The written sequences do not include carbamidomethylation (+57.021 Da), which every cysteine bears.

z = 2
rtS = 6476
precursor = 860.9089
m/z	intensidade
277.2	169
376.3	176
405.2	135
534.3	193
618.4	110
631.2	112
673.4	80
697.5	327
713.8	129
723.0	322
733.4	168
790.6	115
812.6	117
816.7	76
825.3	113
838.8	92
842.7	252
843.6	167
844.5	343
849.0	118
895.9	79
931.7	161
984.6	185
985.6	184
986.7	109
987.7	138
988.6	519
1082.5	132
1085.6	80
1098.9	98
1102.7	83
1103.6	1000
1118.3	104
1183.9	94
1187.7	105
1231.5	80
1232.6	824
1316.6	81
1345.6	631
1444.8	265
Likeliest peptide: YLVLEDGSFYEGYR[Label:13C(6)15N(4)]
Confidence: 99%
Chemical formula: C74[13C]6H111N13[15N]4O25 | Theoretical neutral mass: 1719.8020 Da | Precursor error: +0.7 ppm | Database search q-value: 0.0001 | Species: Staphylococcus aureus | Measured neutral mass: 1719.803 Da | Order not shown by the fragments: Y1-L2, G12-R14
Ion assignments: 1103.6 [y9], 1232.6 [y10], 1345.6 [y11], 988.6 [y8], 844.5 [y6], 697.5 [y5], 723.0 [y12^2+], 1444.8 [y12], 534.3 [y4], 376.3 [b3], 277.2 [b2], 733.4 [b6], 931.7 [y7], 405.2 [y3], 790.6 [b7], 618.4 [b5], 1187.7 [b10], 1316.6 [b11], 673.4 [y11^2+], 1085.6 [y9-H2O]

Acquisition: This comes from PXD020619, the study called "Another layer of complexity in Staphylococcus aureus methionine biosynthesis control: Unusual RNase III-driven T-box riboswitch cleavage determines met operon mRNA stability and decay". The sample analysed here came from Staphylococcus aureus subsp. aureus str. Newman. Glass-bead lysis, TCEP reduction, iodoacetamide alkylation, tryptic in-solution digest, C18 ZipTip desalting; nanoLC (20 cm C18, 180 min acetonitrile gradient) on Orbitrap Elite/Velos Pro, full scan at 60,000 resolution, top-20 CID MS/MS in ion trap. Cleaved with trypsin. Fragmentation | CID. The fragment scans are low resolution (about ±0.5 m/z).